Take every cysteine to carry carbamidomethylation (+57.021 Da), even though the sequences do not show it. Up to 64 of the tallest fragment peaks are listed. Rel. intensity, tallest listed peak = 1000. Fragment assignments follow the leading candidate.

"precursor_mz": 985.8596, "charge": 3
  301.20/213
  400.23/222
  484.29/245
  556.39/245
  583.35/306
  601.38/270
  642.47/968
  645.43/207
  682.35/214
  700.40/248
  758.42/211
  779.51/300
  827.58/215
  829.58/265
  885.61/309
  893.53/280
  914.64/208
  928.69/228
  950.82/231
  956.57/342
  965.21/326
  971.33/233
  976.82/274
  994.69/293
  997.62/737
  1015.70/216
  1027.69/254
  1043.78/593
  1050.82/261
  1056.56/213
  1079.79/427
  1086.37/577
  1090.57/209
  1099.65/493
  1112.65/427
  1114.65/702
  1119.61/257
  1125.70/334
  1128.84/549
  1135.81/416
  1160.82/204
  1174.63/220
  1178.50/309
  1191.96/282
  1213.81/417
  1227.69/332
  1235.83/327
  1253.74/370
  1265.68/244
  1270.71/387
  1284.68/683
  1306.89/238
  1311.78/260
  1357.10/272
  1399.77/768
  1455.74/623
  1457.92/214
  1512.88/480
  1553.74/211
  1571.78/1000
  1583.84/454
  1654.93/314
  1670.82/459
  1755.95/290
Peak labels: 642.47 y5, 1399.77 y14, 1114.65 y11, 1284.68 y13, 1043.78 y22 2+, 1128.84 y24 2+, 1512.88 y15, 1583.84 y16, 1213.81 y26 2+, 956.57 y9, 1227.69 y12, 965.21 b21 2+, 1654.93 y17, 885.61 y8, 1178.50 y25 2+, 583.35 b6-H2O, 1755.95 y18, 601.38 b6, 1311.78 y28-H2O 2+, 1119.61 y24-H2O 2+, 1027.69 y10, 700.40 b7, 400.23 b8 2+ or b4-NH3, 827.58 b18-H2O 2+, 682.35 b7-H2O, 301.20 b6 2+
Call: TDVTLAVVAGTTATAAIDGISAAGADPELRK
Confidence: near certain
Monoisotopic mass: 2954.5560 Da
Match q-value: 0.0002
Measured neutral mass: 2954.557 Da
Stretches of unproven order: T1-L5, V8-A9, G10-A13, G24-D26, P27-K31

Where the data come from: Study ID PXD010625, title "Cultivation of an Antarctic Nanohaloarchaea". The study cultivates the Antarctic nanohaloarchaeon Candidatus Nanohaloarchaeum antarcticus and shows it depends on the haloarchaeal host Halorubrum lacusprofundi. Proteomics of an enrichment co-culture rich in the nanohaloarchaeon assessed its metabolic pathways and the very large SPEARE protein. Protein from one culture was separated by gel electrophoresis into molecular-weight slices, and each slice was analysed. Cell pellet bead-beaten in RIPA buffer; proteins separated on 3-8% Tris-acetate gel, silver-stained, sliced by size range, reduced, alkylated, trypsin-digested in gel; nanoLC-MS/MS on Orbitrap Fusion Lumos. Sample details: run type: fraction series; organism: Candidatus Nanohaloarchaeum antarcticus with Halorubrum lacusprofundi (enrichment co-culture); material: cells (whole cell protein extract); extract: SDS-PAGE gel slice, in-gel trypsin digest; fraction: gel slice below 52 kDa. Proteolysis: trypsin. Instrument used: Orbitrap Fusion Lumos. Fragment m/z values are accurate only to about 0.5.